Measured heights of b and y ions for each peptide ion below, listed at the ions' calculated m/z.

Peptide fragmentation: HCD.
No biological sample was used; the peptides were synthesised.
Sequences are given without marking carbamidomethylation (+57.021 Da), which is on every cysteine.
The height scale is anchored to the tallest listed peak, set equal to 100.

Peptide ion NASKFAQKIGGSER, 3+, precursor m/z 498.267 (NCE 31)
175.119/13.0 = y1
186.087/17.0 = b2
273.119/2.0 = b3
304.162/1.0 = y2
309.664/4.0 = y6++
310.164/2.0 = b6++
373.711/8.0 = y7++
391.194/1.0 = y3
401.214/2.0 = b4
437.741/2.0 = y8++
438.240/3.0 = b8++
448.215/8.0 = y4
473.259/8.0 = y9++
494.782/9.0 = b9++
505.237/100.0 = y5
546.793/29.0 = y10++
548.283/2.0 = b5
610.841/11.0 = y11++
618.321/45.0 = y6
619.320/17.0 = b6
654.357/41.0 = y12++
689.875/10.0 = y13++
746.416/11.0 = y7
747.378/8.0 = b7
874.474/3.0 = y8
875.473/5.0 = b8
945.511/3.0 = y9
1092.580/2.0 = y10

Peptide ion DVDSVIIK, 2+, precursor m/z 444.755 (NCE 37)
147.113/72.2 = y1
215.103/38.9 = b2
260.197/100.0 = y2
373.281/38.9 = y3
472.349/5.6 = y4
559.381/16.7 = y5
674.408/50.0 = y6

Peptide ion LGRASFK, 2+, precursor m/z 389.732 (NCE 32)
147.113/100.0 = y1
171.113/8.0 = b2
294.181/17.0 = y2
327.214/22.0 = b3
333.190/6.0 = y6++
381.213/17.0 = y3
398.251/6.0 = b4
452.250/6.0 = y4
485.283/80.0 = b5
608.352/7.0 = y5
632.352/68.0 = b6
665.373/49.0 = y6

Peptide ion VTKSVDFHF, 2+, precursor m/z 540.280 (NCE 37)
166.086/59.0 = y1
201.123/23.0 = b2
303.145/100.0 = y2
416.250/5.0 = b4
440.222/12.0 = y7++
450.214/32.0 = y3
490.745/7.0 = y8++
565.241/19.0 = y4
630.346/5.0 = b6
664.309/16.0 = y5
751.341/77.0 = y6
777.414/5.0 = b7
879.436/25.0 = y7
980.484/9.0 = y8

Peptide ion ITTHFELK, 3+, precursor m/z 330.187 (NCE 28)
147.113/60.0 = y1
215.139/5.0 = b2
260.197/73.0 = y2
337.187/100.0 = y5++
387.711/39.0 = y6++
389.239/14.0 = y3
438.235/29.0 = y7++
536.308/68.0 = y4
600.314/2.0 = b5
673.367/66.0 = y5
729.357/5.0 = b6
774.414/10.0 = y6

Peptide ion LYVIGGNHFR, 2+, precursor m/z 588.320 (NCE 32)
175.119/5.0 = y1
277.155/100.0 = b2
322.187/5.0 = y2
344.170/9.0 = y6++
376.223/26.0 = b3
400.712/21.0 = y7++
450.246/14.0 = y8++
459.246/3.0 = y3
531.778/6.0 = y9++
573.289/2.0 = y4
630.311/12.0 = y5
687.332/87.0 = y6
800.416/68.0 = y7
899.485/43.0 = y8
1062.548/4.0 = y9

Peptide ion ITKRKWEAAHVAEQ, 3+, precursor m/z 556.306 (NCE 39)
147.076/46.0 = y1
215.139/4.0 = b2
276.119/4.0 = y2
347.156/1.0 = y3
407.258/1.0 = b6++
499.335/2.0 = b4
507.298/2.0 = b8++
542.817/15.0 = b9++
583.283/2.0 = y5
611.346/100.0 = b10++
627.430/3.0 = b5
660.880/12.0 = b11++
696.399/5.0 = b12++
760.920/2.0 = b13++
777.413/2.0 = y13++
813.509/1.0 = b6
942.552/3.0 = b7
1013.589/3.0 = b8
1084.626/10.0 = b9
1221.685/1.0 = b10

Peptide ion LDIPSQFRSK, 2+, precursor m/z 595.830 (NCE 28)
147.113/5.0 = y1
229.118/18.0 = b2
234.145/2.0 = y2
342.202/6.0 = b3
390.246/2.0 = y3
425.233/65.0 = y7++
481.775/33.0 = y8++
537.314/4.0 = y4
539.288/4.0 = y9++
665.373/4.0 = y5
752.405/13.0 = y6
849.458/100.0 = y7
1077.569/4.0 = y9